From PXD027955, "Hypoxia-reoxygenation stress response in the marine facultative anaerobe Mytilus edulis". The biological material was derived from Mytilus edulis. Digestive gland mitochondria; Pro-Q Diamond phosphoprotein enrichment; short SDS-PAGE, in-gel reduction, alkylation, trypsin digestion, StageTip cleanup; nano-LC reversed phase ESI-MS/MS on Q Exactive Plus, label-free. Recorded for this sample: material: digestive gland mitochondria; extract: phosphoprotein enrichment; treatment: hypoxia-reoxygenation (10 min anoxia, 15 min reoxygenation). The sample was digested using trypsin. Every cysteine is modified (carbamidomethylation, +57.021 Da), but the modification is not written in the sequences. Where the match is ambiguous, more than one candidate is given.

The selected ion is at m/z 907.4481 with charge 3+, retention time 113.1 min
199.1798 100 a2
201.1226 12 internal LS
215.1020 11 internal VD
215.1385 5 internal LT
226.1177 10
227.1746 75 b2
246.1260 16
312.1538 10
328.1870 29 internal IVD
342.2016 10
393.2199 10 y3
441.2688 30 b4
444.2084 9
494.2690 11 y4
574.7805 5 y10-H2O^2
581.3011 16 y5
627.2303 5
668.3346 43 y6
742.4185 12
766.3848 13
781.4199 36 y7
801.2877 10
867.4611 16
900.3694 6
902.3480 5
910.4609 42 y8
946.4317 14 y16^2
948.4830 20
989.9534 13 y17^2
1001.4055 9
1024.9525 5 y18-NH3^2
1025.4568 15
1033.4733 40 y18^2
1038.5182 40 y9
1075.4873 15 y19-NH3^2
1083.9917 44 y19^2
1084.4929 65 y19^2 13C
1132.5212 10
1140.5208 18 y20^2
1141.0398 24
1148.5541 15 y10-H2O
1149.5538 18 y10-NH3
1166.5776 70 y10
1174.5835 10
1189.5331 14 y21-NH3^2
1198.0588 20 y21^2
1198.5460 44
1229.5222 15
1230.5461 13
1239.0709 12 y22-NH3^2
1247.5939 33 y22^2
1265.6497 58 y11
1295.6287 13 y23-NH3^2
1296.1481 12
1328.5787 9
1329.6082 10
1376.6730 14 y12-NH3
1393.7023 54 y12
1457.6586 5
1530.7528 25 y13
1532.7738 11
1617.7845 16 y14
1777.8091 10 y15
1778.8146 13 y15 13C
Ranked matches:
1. LIVDLTSSNCSHQVQQELSSTFAR, probability 99%
Mods: only the fixed ones
Monoisotopic mass: 2719.3235 Da
Precursor mass error: -0.4 ppm
Explained intensity: 76%
Bonds covered: 20 of 23
Protein's organism: Mytilus edulis